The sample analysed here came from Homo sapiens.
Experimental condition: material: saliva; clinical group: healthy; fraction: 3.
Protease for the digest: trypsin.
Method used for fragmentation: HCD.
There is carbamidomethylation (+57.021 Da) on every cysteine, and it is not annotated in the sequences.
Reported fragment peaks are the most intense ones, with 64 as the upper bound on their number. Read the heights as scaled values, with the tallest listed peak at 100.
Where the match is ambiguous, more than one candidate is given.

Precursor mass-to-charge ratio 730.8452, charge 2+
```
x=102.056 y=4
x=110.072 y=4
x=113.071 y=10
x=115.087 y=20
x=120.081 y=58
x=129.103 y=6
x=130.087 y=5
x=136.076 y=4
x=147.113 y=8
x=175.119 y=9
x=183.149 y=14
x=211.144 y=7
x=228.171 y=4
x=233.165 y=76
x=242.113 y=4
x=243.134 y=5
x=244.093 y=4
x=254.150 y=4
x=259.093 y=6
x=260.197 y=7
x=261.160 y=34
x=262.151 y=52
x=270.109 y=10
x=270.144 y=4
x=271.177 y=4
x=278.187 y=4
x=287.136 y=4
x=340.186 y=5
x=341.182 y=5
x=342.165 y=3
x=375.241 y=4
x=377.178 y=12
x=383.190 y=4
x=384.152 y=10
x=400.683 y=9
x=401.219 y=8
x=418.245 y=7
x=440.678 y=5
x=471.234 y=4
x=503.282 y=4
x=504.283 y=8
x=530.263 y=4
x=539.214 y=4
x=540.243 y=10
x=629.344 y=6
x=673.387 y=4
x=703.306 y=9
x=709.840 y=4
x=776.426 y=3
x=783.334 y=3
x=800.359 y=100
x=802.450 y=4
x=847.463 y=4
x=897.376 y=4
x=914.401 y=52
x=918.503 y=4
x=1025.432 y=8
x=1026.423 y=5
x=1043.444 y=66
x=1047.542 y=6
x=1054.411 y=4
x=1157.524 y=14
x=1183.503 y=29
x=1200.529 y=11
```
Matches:
1. FLR[Deamidated]ENPYYDSR, probability 99%
Molecular formula: C66H93N17O21
Error: +1.8 ppm
Matched intensity: 72%
Backbone bonds with an ion: 9 of 10
Protein: Clathrin heavy chain 1 (CLTC, Q00610)
Organism: Homo sapiens
Neutral mass: 1459.676 Da
Order not fixed by the main ion series: F1-L2
Peak annotations:
175.119 y1
262.151 y2
377.178 y3
540.243 y4
703.306 y5
800.359 y6
400.683 y6 2+
914.401 y7
1043.444 y8
1200.529 y9
261.160 b2
418.245 b3
783.334 y6-NH3
897.376 y7-NH3
1025.432 y8-H2O
1026.423 y8-NH3
1183.503 y9-NH3
401.219 b3-NH3
530.263 b4-NH3
233.165 a2
244.093 int. EN
271.177 int. LR[Deamidated]
287.136 int. R[Deamidated]E
539.214 int. PYYD
102.056 imm. E
120.081 imm. F
136.076 imm. Y